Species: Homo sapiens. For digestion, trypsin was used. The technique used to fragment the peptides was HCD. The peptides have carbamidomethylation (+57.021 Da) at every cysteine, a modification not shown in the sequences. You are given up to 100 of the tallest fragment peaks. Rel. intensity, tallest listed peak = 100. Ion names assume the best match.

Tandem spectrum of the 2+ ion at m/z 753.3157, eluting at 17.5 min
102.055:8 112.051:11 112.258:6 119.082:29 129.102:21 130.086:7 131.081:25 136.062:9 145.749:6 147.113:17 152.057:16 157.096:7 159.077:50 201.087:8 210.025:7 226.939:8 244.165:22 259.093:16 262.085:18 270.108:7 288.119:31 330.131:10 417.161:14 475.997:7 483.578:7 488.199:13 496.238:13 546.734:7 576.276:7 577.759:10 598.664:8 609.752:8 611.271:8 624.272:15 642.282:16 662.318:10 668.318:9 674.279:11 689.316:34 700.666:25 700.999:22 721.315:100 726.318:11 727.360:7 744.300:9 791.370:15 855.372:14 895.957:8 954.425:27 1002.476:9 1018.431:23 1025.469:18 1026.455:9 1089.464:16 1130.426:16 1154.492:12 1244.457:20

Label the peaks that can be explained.
| m/z | ion |
|---|---|
| 147.113 | y1 +K |
| 726.318 | y5 |
| 855.372 | y6 +E |
| 1018.431 | y7 +Y |
| 1089.464 | y8 +A |
| 609.752 | y9^2+ +E |
| 674.279 | y10^2+ +E |
| 159.077 | b2 +SA |
| 288.119 | b3 +E |
| 417.161 | b4 +E |
| 488.199 | b5 +A |
| 129.102 | y1-H2O |
| 130.086 | y1-NH3 |
| 791.370 | y6-CH4SO |
| 1025.469 | y8-CH4SO |
| 577.759 | y9-CH4SO^2+ |
| 642.282 | y10-CH4SO^2+ |
| 270.108 | b3-H2O |
| 131.081 | a2 |
| 721.315 | precursor-CH4SO^2+ |
| 744.300 | precursor-H2O^2+ |
| 330.131 | internal AEE |
| 102.055 | immonium E |

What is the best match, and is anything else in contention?
SAEEAYEEM(ox)M(ox)RK
Assignment confidence: 0.99